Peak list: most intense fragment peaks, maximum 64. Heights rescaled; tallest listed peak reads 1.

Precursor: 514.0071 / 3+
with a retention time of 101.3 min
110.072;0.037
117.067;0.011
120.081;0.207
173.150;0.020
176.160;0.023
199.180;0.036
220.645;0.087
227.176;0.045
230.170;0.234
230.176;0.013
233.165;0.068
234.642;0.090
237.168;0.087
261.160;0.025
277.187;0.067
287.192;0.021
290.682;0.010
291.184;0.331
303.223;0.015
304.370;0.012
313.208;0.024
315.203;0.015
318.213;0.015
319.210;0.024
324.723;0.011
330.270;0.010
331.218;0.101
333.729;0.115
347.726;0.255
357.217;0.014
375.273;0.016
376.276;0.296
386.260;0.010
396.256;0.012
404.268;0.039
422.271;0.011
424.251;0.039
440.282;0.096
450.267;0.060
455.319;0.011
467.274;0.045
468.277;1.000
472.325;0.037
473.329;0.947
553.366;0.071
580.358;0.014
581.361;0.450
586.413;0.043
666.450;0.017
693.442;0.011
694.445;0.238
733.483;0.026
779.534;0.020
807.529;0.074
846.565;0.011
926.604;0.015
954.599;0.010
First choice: (+229.16)-THILLFLPK(+229.16) (high, 99%)
Modifications: a TMT 6/10/11-plex tag on the N-terminus and a TMT 6/10/11-plex tag on K9 | Elemental formula: C70[13C]8H128N14[15N]2O15 | Precursor error: +2.6 ppm | Matched intensity: 88% | Bonds covered: 8 of 8 | Protein's organism: Homo sapiens
Fragment assignments:
110.072;0.037 = Imm-H
117.067;0.011 = none
120.081;0.207 = Imm-F
173.150;0.020 = none
176.160;0.023 = none
199.180;0.036 = int(IL-CO)
220.645;0.087 = none
227.176;0.045 = int(IL)
230.170;0.234 = tag ion
230.176;0.013 = none
233.165;0.068 = int(LF-CO)
234.642;0.090 = b(2)^2
237.168;0.087 = y(2)^2
261.160;0.025 = int(LF)
277.187;0.067 = none
287.192;0.021 = none
290.682;0.010 = none
291.184;0.331 = b(3)^2
303.223;0.015 = a(1)
304.370;0.012 = none
313.208;0.024 = none
315.203;0.015 = none
318.213;0.015 = none
319.210;0.024 = none
324.723;0.011 = none
330.270;0.010 = none
331.218;0.101 = b(1)
333.729;0.115 = none
347.726;0.255 = b(4)^2
357.217;0.014 = none
375.273;0.016 = none
376.276;0.296 = y(1)
386.260;0.010 = none
396.256;0.012 = none
404.268;0.039 = b(5)^2
422.271;0.011 = none
424.251;0.039 = none
440.282;0.096 = a(2)
450.267;0.060 = b(2)-H2O
455.319;0.011 = y(2)-H2O
467.274;0.045 = none
468.277;1.000 = b(2)
472.325;0.037 = none
473.329;0.947 = y(2)
553.366;0.071 = a(3)
580.358;0.014 = none
581.361;0.450 = b(3)
586.413;0.043 = y(3)
666.450;0.017 = a(4)
693.442;0.011 = none
694.445;0.238 = b(4)
733.483;0.026 = y(4)
779.534;0.020 = a(5)
807.529;0.074 = b(5)
846.565;0.011 = y(5)
926.604;0.015 = a(6)
954.599;0.010 = b(6)

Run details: This sample is of Homo sapiens origin. Peptides were generated by digestion with trypsin. Instrument and fragmentation method: Q Exactive HF, HCD.